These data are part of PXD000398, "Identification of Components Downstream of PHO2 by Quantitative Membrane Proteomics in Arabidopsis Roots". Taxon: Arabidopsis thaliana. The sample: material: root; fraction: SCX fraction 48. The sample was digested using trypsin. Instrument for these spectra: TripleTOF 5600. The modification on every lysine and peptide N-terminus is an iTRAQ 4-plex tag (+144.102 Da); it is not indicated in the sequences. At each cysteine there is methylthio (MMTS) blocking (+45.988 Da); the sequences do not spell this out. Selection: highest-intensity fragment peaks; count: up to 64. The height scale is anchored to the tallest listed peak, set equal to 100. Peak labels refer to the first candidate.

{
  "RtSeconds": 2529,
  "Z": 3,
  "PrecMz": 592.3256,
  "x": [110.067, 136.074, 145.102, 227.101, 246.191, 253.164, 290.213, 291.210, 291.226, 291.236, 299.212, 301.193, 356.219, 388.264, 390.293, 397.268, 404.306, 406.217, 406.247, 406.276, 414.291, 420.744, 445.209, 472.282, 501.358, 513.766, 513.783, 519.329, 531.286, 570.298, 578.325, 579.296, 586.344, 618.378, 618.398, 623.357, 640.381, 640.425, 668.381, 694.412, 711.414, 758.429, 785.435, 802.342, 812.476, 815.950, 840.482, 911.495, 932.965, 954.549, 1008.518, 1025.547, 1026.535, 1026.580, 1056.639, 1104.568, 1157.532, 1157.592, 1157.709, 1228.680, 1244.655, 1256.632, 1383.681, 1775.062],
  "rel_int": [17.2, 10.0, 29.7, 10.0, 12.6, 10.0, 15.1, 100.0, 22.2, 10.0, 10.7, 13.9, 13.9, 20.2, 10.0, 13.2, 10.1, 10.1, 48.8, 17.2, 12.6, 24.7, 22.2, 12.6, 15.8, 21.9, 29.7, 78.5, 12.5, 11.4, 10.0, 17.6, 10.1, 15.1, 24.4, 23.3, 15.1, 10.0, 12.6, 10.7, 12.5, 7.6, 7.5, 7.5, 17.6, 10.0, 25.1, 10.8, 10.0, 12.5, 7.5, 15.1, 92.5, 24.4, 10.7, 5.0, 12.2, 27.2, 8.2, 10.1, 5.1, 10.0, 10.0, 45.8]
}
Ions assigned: 291.210 y1 +K | 406.247 y2 +D | 519.329 y3 +L | 618.398 y4 +V | 414.291 b2 +IR | 640.381 b4 +PE | 711.414 b5 +A | 356.219 b5++ | 840.482 b6 +E | 420.744 b6++ | 911.495 b7 +A | 1026.535 b8 +D | 513.766 b8++ | 1157.592 b9 +M | 579.296 b9++ | 1256.632 b10 +V | 301.193 y4-NH3++ | 397.268 b2-NH3 | 623.357 b4-NH3 | 694.412 b5-NH3 | 1008.518 b8-H2O | 812.476 a6
Assignment: IRPEAEADMVLDK
Estimated probability: 99%
Modifications: only the fixed ones | Monoisotopic mass: 1773.9539 Da | Explained intensity: 52% | Bonds covered: 10 of 12 | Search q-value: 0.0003 | Residues whose order the peaks leave open: I1-R2, P3-E4